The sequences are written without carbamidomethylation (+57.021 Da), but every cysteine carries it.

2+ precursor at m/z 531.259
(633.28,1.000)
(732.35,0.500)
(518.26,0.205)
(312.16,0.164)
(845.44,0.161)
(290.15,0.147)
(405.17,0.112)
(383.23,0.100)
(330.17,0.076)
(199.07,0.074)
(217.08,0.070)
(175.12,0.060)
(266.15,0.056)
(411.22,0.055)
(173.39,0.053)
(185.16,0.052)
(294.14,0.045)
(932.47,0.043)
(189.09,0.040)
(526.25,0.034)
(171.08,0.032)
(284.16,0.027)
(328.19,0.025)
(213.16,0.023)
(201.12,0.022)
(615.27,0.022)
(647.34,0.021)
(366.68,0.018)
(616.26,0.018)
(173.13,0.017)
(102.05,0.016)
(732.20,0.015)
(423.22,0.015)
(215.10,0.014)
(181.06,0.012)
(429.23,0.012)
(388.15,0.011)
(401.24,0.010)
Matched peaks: 175.12 (y1), 290.15 (y2), 405.17 (y3), 518.26 (y4), 633.28 (y5), 732.35 (y6), 366.68 (y6^2), 845.44 (y7), 423.22 (y7^2), 932.47 (y8), 217.08 (b2), 330.17 (b3), 429.23 (b4), 388.15 (y3-17), 615.27 (y5-18), 199.07 (b2-18), 312.16 (b3-18), 411.22 (b4-18), 526.25 (b5-18), 102.05 (a1), 189.09 (a2), 401.24 (a4), 173.13 (SL-28 internal), 185.16 (LV-28 internal), 201.12 (SL internal), 213.16 (LV internal), 215.10 (VD internal), 328.19 (LVD internal)
Proposed sequence: ESLVDLDDR (confidence 0.99)
Molecular formula: C43H72N12O19
Theoretical neutral mass: 1060.5037 Da
Intensity explained: 89%
Cleavages seen: 8 of 8
From protein: dTDP-glucose 4,6-dehydratase (rffG1, A0A0D8FY04)
Residues: 42-50
Species: Ferrimicrobium acidiphilum
Neutral mass: 1060.503 Da

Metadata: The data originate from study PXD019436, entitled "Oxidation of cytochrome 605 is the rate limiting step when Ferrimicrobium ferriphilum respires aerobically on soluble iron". Sample source (organism): Ferrimicrobium acidiphilum DSM 19497. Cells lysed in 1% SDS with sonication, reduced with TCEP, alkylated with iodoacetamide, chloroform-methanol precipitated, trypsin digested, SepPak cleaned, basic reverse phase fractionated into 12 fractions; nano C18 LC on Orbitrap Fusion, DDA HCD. The sample: run type: fraction series; strain: DSM 19497; material: cells; fraction: basic reverse phase fraction 01. The digest was prepared with trypsin. Peptides were fragmented with HCD and the spectra were recorded on Orbitrap Fusion.